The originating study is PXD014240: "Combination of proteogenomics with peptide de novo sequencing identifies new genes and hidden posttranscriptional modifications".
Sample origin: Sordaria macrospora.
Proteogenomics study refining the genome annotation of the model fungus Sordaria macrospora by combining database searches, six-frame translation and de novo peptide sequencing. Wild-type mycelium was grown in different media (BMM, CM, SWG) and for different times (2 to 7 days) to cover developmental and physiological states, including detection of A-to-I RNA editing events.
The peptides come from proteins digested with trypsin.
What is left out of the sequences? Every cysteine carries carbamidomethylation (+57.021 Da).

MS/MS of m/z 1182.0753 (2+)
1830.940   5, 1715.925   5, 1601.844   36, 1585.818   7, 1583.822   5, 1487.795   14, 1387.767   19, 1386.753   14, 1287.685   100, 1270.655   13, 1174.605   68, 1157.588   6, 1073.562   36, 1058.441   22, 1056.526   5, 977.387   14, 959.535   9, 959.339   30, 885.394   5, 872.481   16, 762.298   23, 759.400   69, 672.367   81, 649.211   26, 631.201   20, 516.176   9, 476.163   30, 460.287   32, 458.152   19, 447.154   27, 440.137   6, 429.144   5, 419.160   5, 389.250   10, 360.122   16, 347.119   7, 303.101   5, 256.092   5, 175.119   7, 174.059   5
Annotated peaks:
174.059 → b1
175.119 → y1
303.101 → b2
347.119 → internal GSSD
360.122 → b3
389.250 → y3
419.160 → a4
429.144 → b4-H2O
447.154 → b4
460.287 → y4
516.176 → b5-H2O
631.201 → b6-H2O
649.211 → b6
672.367 → y6
759.400 → y7
762.298 → b7
872.481 → y8
977.387 → b9
1056.526 → y10-NH3
1058.441 → b10-H2O
1073.562 → y10
1157.588 → y11-NH3
1174.605 → y11
1270.655 → y12-NH3
1287.685 → y12
1386.753 → y13
1387.767 → y13 iso1
1487.795 → y14
1583.822 → y15-H2O
1601.844 → y15
Match: (ac)-MEGSSDINTVLTNSLSPDATLR
How sure: confident, 99%
Mods: acetylation on the N-terminus; Theoretical neutral mass: 2362.1322 Da; Error: +1.6 ppm; Matched intensity: 85%; Cleavages seen: 17 of 21; Protein match: Importin-95 (SMACR_05454, A0A8S8ZI08); Protein positions: 1-22; Organism: Sordaria macrospora; Precursor neutral mass: 2362.136 Da